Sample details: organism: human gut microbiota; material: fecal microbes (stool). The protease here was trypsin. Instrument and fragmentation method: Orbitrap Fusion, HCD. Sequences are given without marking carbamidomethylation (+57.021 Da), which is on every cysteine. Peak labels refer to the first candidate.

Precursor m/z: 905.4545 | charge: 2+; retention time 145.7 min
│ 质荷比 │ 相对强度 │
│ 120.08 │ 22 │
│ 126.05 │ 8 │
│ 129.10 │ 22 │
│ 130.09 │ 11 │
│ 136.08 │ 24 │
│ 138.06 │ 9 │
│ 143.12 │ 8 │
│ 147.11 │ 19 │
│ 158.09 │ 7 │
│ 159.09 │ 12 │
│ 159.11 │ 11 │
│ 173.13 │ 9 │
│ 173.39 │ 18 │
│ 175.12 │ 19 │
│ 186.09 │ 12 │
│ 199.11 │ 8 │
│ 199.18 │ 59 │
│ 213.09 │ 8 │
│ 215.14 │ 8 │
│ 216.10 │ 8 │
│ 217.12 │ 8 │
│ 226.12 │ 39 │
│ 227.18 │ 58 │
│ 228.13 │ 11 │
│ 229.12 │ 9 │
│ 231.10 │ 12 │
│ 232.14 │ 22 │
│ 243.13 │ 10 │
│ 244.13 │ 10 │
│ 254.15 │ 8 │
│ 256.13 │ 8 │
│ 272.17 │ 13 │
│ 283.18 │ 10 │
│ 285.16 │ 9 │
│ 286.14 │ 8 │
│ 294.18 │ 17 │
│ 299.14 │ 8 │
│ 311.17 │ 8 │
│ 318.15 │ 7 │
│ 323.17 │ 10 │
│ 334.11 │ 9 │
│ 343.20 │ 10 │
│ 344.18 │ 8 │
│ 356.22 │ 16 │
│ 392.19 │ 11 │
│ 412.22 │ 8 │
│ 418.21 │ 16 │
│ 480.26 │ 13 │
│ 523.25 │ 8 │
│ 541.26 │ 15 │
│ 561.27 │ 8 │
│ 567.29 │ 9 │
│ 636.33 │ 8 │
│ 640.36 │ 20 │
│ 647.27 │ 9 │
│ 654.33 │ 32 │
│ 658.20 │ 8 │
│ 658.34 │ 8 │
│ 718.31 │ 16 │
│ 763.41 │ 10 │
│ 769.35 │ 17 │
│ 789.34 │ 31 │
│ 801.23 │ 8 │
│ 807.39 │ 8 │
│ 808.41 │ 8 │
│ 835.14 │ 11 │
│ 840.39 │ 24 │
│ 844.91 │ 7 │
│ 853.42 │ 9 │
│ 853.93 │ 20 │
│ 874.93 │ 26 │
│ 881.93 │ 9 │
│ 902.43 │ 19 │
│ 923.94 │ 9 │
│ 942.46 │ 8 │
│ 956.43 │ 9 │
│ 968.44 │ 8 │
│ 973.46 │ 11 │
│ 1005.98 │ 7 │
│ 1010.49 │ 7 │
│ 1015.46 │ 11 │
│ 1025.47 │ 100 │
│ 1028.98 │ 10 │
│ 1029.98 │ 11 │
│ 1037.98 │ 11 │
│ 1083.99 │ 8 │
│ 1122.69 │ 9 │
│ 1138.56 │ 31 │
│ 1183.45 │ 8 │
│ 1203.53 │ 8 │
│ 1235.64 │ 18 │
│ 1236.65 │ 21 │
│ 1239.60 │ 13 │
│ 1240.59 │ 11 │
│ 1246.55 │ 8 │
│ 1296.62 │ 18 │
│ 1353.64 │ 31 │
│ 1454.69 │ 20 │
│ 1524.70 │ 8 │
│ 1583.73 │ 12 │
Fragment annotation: y1 +K at 147.11; y2 +F at 294.18; y3 +W at 480.26; y4 +S at 567.29; y5 +S at 654.33; y6 +D at 769.35; y7 +A at 840.39; y8 +Q at 968.44; y9 +G at 1025.47; y10 +I at 1138.56; y11 +T at 1239.60; y12 +G at 1296.62; y13 +G at 1353.64; y14 +T at 1454.69; y15 +E at 1583.73; b2 +LL at 227.18; b3 +E at 356.22; y1-H2O at 129.10; y1-NH3 at 130.09; y10-NH3++ at 561.27; a2 at 199.18; int TGG at 216.10; int LET at 344.18; Imm-F at 120.08; Imm-W at 159.09
Shortlist: {"LLETGGTIGQADSSWFK": "very strong"}
Modified residues: none
Chemical formula: C81H124N20O27
Theoretical neutral mass: 1808.8945 Da
Mass error: -0.0 ppm
Matched intensity: 41%
Bonds covered: 15 of 16
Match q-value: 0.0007
Observed mass: 1808.894 Da